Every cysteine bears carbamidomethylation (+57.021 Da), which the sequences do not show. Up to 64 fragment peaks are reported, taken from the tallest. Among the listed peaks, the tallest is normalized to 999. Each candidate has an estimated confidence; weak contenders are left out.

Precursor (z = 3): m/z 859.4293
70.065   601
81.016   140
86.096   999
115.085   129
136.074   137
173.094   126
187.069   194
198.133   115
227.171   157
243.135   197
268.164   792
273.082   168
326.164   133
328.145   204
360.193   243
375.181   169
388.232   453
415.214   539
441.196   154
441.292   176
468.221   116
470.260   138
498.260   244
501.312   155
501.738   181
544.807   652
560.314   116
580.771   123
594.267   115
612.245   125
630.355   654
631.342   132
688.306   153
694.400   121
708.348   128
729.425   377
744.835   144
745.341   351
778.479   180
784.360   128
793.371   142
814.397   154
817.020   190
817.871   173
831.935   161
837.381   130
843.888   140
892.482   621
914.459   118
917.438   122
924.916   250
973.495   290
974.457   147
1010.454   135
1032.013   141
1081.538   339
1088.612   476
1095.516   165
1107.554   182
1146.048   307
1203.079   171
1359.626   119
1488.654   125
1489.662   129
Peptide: ATIETDIGDKEGEEPVYVELGGVR
Conf.: confident
PTMs: none
Molecular formula: C111H178N28O42
Monoisotopic mass: 2575.2653 Da
Error: +0.3 ppm
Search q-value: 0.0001
Protein: DNA-directed RNA polymerase (rpoB'', I3R1G0)
Protein positions: 43-66
Organism: Haloferax mediterranei
Order not fixed by the main ion series: A1-T2, T5-D6, I7-E13, G21-R24
Fragment assignments:
70.065   601 [imm P]
81.016   140 [none]
86.096   999 [imm L/I]
115.085   129 [none]
136.074   137 [imm Y]
173.094   126 [b2]
187.069   194 [internal-EG]
198.133   115 [none]
227.171   157 [none]
243.135   197 [internal-IE]
268.164   792 [b3-H2O]
273.082   168 [none]
326.164   133 [none]
328.145   204 [none]
360.193   243 [internal-PVY]
375.181   169 [none]
388.232   453 [y4]
415.214   539 [b4]
441.196   154 [none]
441.292   176 [none]
468.221   116 [none]
470.260   138 [none]
498.260   244 [b5-H2O]
501.312   155 [y5]
501.738   181 [none]
544.807   652 [y10^2+]
560.314   116 [none]
580.771   123 [none]
594.267   115 [none]
612.245   125 [none]
630.355   654 [y6]
631.342   132 [none]
688.306   153 [none]
694.400   121 [none]
708.348   128 [none]
729.425   377 [y7]
744.835   144 [b14^2+]
745.341   351 [none]
778.479   180 [none]
784.360   128 [b15-H2O^2+]
793.371   142 [b15^2+]
814.397   154 [none]
817.020   190 [none]
817.871   173 [none]
831.935   161 [none]
837.381   130 [none]
843.888   140 [none]
892.482   621 [y8]
914.459   118 [none]
917.438   122 [none]
924.916   250 [none]
973.495   290 [y18^2+]
974.457   147 [none]
1010.454   135 [none]
1032.013   141 [none]
1081.538   339 [y20^2+]
1088.612   476 [y10]
1095.516   165 [none]
1107.554   182 [none]
1146.048   307 [y21^2+]
1203.079   171 [none]
1359.626   119 [b13]
1488.654   125 [b14]
1489.662   129 [b14 13C]

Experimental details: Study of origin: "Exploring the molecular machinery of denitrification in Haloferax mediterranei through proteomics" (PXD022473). Sampled organism(s): Haloferax mediterranei ATCC 33500. The study characterises the membrane proteome of the haloarchaeon Haloferax mediterranei grown anaerobically with nitrate (denitrifying conditions). Membranes were solubilised with Triton X-100 into micelles, which were enriched for denitrification enzymes by two anion-exchange chromatography steps, and the crude extract and eluates were analysed by LC-MS/MS. Sample details: strain: R-4 (ATCC 33500); material: membrane fraction (detergent micelles); genotype: wild type; treatment: anaerobic with 50 mM nitrate (denitrifying); time: 6 days anaerobic incubation; medium: 20% salt water with 0.5% yeast extract; extract: Triton X-100 solubilised membrane proteins; method: reversed-phase peptide LC, positive ESI QTOF, Auto MS/MS. Proteolysis: trypsin. Fragmentation: CID.